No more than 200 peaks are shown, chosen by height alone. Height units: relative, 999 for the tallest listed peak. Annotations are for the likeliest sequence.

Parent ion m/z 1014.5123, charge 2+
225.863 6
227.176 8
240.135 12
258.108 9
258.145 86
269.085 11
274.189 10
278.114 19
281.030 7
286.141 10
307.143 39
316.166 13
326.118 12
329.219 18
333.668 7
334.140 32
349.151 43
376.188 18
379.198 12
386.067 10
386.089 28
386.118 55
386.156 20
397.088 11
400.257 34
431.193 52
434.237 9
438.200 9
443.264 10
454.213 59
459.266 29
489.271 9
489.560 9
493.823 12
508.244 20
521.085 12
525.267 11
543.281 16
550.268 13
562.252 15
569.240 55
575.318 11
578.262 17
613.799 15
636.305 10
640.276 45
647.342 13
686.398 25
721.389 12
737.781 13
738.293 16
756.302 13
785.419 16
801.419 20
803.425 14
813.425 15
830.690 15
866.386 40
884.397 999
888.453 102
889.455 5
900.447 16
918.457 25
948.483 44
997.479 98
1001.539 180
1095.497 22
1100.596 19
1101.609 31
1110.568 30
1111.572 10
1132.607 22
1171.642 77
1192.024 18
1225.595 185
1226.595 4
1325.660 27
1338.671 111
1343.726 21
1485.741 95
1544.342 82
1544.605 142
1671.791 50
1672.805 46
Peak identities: 307.143: y2 +C[Carbamidomethyl]K, 454.213: y3 +F, 569.240: y4 +D, 640.276: y5 +A, 884.397: y7 +PF, 997.479: y8 +I, 1110.568: y9 +L, 1225.595: y10 +D, 1338.671: y11 +L, 1485.741: y12 +F, 1671.791: y14 +GE, 258.145: b3 +SLG, 543.281: b6 +VGE, 803.425: b8 +FL, 918.457: b9 +D, 866.386: y7-H2O, 240.135: b3-H2O, 525.267: b6-H2O, 785.419: b8-H2O, 900.447: b9-H2O, 227.176: int LI, 286.141: int VGE, 316.166: int PFA, 334.140: int GEF, 376.188: int FLD, 431.193: int PFAD, 489.271: int FLDL, 578.262: int PFADF, 738.293: int PFADFC[Carbamidomethyl], 1111.572: y9 isotope, 1226.595: y10 isotope, 1672.805: y14 isotope
Putative IDs:
#1 SLGVGEFLDLIPFADFC[Carbamidomethyl]K, very strong, 99%
Mods: carbamidomethylation on C17
Molecular formula: C95H142N20O27S
Monoisotopic mass: 2027.0074 Da
Precursor mass error: +1.3 ppm

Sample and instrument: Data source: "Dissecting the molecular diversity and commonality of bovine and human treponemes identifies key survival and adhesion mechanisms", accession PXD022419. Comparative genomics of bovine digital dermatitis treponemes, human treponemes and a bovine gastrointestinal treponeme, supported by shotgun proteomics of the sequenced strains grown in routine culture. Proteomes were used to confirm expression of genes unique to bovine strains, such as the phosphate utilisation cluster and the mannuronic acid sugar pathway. Experimental condition: organism: Treponema phagedenis; material: cell pellet. Digestion was done with trypsin. Spectrometer: Q Exactive.